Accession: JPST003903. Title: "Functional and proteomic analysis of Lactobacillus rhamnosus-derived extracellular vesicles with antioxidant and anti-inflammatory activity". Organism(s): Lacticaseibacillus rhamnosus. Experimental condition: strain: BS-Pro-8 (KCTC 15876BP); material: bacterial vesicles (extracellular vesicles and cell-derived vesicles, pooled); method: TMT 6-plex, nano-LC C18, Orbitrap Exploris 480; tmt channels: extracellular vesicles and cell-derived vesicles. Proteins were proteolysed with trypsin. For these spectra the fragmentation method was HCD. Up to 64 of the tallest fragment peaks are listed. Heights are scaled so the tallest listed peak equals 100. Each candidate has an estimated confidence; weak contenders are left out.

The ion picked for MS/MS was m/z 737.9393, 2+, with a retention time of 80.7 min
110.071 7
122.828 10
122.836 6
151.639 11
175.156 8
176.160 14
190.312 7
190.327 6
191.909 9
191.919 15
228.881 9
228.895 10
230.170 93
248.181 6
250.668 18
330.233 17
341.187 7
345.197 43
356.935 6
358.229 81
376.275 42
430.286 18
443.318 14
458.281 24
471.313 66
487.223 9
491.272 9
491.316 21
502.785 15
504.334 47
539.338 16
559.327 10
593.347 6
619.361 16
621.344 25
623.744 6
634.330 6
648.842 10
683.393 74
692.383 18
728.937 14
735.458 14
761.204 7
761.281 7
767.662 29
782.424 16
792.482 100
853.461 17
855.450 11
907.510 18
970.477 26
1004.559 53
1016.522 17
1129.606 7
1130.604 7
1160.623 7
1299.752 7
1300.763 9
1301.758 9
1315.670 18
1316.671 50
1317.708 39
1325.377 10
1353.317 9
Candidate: (+229.16)-QLPN(+0.98)GPVYK(+229.16) (99%)
Calculated mass: 1473.8597 Da
Mass error: +2.9 ppm
Backbone bonds with an ion: 7 of 8
Order taken from the database: P6-V7
Ion assignments:
110.071 7 ?
122.828 10 ?
122.836 6 ?
151.639 11 ?
175.156 8 ?
176.160 14 ?
190.312 7 ?
190.327 6 ?
191.909 9 ?
191.919 15 ?
228.881 9 ?
228.895 10 ?
230.170 93 intact tag
248.181 6 ?
250.668 18 ?
330.233 17 a1+
341.187 7 ?
345.197 43 ?
356.935 6 ?
358.229 81 b1+
376.275 42 y1+
430.286 18 ?
443.318 14 a2+
458.281 24 ?
471.313 66 b2+
487.223 9 ?
491.272 9 ?
491.316 21 ?
502.785 15 y7++
504.334 47 ?
539.338 16 y2+
559.327 10 y8++
593.347 6 ?
619.361 16 ?
621.344 25 ?
623.744 6 ?
634.330 6 ?
648.842 10 ?
683.393 74 b4+
692.383 18 ?
728.937 14 precursor-H2O++
735.458 14 y4+
761.204 7 ?
761.281 7 ?
767.662 29 ?
782.424 16 ?
792.482 100 y5+
853.461 17 ?
855.450 11 ?
907.510 18 y6+
970.477 26 ?
1004.559 53 y7+
1016.522 17 ?
1129.606 7 ?
1130.604 7 ?
1160.623 7 ?
1299.752 7 ?
1300.763 9 ?
1301.758 9 ?
1315.670 18 ?
1316.671 50 ?
1317.708 39 ?
1325.377 10 ?
1353.317 9 ?